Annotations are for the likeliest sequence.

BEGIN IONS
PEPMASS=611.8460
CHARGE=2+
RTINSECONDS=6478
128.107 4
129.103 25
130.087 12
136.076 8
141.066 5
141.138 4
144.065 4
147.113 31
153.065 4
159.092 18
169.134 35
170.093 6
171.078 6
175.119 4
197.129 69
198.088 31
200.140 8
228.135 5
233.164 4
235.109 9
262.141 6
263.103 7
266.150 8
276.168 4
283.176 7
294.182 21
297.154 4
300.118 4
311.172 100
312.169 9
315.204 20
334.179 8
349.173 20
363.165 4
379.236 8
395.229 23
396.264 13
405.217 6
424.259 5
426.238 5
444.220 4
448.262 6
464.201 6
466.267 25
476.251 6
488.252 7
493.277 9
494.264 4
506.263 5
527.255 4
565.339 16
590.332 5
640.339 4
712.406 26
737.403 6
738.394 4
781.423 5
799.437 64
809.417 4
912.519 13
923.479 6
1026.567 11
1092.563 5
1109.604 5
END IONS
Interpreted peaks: y1 147.11 | y2 294.18 | y3 395.23 | y4 466.27 | y5 565.34 | y5 2+ 283.18 | y6 712.41 | y7 799.44 | y8 912.52 | y9 1026.57 | b2 197.13 | b3 311.17 | b4 424.26 | y1-H2O 129.10 | y1-NH3 130.09 | y4-H2O 448.26 | y7-H2O 781.42 | b5-H2O 493.28 | b5-NH3 494.26 | b6-H2O 640.34 | a2 169.13 | a4 396.26 | int(NI-CO) 200.14 | int(NI) 228.14 | int(SF) 235.11 | int(SFV) 334.18 | int(SFVA) 405.22
Candidate peptides:
1. [Delta:H(2)C(2)]-LGNISFVATFK (75%)

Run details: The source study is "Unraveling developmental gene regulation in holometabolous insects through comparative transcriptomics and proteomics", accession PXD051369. Sample: Bombyx mori. Conditions of this sample: material: whole animal; time: pupa, day 3 post-pupation; stage: pupa. Digestion: trypsin. Spectra were recorded on Orbitrap Exploris 480 using HCD fragmentation.